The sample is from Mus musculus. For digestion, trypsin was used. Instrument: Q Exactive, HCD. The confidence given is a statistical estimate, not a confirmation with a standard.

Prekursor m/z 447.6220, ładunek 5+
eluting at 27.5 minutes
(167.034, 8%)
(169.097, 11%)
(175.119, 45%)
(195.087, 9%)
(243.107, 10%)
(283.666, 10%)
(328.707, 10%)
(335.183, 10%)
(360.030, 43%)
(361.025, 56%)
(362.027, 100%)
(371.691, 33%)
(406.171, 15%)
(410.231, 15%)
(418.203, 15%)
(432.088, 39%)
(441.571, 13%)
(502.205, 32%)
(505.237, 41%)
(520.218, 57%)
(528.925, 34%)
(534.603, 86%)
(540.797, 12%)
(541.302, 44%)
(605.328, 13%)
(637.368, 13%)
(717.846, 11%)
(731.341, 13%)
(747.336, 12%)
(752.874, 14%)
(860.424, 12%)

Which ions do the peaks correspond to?
175.119: y(1)
418.203: y(3)
505.237: y(4)
747.336: y(6)
860.424: y(7)
752.874: y(12)^2
243.107: b(2)
406.171: b(3)
520.218: b(4)
534.603: b(13)^3
502.205: b(4)-H2O
169.097: int PA
195.087: int GH

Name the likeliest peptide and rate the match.
QNYNIPAGHHK(+114.04)LNQSQDR
Probability: 0.99

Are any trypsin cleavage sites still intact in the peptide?
The peptide contains none.

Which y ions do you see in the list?
y1, y3, y4, y6, y7 and y12.